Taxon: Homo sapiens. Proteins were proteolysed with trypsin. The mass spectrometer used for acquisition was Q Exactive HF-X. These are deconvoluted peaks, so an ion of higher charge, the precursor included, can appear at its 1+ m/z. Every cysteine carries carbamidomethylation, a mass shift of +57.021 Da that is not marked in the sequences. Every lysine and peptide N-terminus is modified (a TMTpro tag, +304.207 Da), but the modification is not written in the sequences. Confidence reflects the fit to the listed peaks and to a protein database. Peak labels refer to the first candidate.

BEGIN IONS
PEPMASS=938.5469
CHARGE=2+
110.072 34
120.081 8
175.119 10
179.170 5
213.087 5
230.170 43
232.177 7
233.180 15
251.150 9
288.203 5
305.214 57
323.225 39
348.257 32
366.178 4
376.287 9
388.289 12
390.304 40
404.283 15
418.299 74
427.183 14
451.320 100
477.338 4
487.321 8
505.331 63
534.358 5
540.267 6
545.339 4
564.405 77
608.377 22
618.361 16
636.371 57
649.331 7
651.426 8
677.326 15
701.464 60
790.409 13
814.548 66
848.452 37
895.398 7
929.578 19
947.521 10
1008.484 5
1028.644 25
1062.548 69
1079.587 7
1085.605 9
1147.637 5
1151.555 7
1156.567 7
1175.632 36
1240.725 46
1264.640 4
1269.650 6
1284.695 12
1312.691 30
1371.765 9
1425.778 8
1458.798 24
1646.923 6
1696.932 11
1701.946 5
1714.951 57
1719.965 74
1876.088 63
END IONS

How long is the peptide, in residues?
11 residues.

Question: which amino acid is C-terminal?
Lysine, symbol K.

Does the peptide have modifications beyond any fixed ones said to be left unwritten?
No modifications to list.

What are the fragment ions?
y1 +K at 451.320 | y2 +L at 564.405 | y3 +H at 701.464 | y4 +L at 814.548 | y5 +D at 929.578 | y6 +V at 1028.644 | y8 +PD at 1240.725 | y9 +M at 1371.765 | y10 +S at 1458.798 | b1 +I at 418.299 | b2 +S at 505.331 | b3 +M at 636.371 | b5 +PD at 848.452 | b6 +V at 947.521 | b7 +D at 1062.548 | b8 +L at 1175.632 | b9 +H at 1312.691 | b10 +L at 1425.778 | b2-H2O at 487.321 | b3-H2O at 618.361 | a1 at 390.304 | a2 at 477.338 | a3 at 608.377 | a8 at 1147.637 | a9 at 1284.695 | parent at 1876.088 | PD internal at 213.087 | LH internal at 251.150 | DLH internal at 366.178 | PDVD internal at 427.183 | PDVDL internal at 540.267 | PDVDLH internal at 677.326 | imm H at 110.072 | tag ion at 305.214

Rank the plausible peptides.
- ISMPDVDLHLK: very high, 99%

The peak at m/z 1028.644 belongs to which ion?
That's y6 at m/z 1028.644, in other words the last 6 residues (VDLHLK), charge 1+.